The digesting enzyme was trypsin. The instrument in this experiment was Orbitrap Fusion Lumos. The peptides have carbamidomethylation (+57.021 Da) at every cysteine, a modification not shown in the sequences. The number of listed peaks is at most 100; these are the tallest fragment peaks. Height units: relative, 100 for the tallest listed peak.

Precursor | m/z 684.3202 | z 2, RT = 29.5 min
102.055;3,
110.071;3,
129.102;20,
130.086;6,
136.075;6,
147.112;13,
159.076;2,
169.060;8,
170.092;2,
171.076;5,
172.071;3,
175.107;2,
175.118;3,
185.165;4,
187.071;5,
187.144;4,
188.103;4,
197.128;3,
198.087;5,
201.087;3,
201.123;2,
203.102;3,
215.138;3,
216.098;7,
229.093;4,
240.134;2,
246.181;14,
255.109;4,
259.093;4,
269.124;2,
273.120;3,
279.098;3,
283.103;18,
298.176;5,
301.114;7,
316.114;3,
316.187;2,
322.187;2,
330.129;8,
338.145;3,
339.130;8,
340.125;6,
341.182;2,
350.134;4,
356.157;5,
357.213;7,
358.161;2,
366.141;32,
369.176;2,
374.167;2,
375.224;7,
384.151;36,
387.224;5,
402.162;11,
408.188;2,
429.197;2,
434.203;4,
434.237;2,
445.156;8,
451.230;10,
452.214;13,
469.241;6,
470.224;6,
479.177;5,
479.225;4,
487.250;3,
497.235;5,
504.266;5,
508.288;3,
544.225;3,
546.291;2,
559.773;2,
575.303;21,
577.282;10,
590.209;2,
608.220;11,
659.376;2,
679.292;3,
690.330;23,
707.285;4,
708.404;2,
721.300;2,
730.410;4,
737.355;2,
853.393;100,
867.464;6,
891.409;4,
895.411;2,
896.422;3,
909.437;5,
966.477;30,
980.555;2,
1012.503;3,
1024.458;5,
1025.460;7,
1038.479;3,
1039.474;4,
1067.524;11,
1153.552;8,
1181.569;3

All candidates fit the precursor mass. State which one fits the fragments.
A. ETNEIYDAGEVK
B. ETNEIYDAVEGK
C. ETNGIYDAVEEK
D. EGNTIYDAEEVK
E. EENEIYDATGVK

D, namely EGNTIYDAEEVK. b and y ions with a match: 3 for A, 1 for B, 7 for C, 13 for D and 3 for E.

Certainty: 0.99
Assigned peaks: 102.06 a1 | 129.10 y1-H2O | 130.09 y1-NH3 | 136.08 imm. Y | 147.11 y1 | 159.08 a2 | 169.06 b2-H2O | 172.07 int GN | 187.07 b2 | 187.14 int TI-CO | 188.10 int NT-CO | 197.13 int TI-H2O | 198.09 int NT-H2O | 201.09 int AE | 215.14 int TI | 216.10 int NT | 246.18 y2 | 259.09 int EE | 273.12 a3 | 279.10 int YD | 283.10 b3-H2O | 301.11 b3 | 316.11 int DAE | 330.13 int AEE | 350.13 int YDA | 357.21 y3-H2O | 358.16 int EEV | 374.17 a4 | 375.22 y3 | 384.15 b4-H2O | 402.16 b4 | 429.20 int AEEV | 445.16 int DAEE | 479.18 int YDAE | 497.24 b5-H2O | 504.27 y4 | 575.30 y5 | 690.33 y6 | 853.39 y7 | 966.48 y8 | 1067.52 y9 | 1181.57 y10
Likely co-fragmented peptide: TTLAIHAIAEAQK, charge 2, m/z 683.89; its peaks: 203.10 b2 | 316.19 b3 | 387.22 b4 | 546.29 y5 | 659.38 y6 | 708.40 b7 | 730.41 y7 | 867.46 y8 | 980.56 y9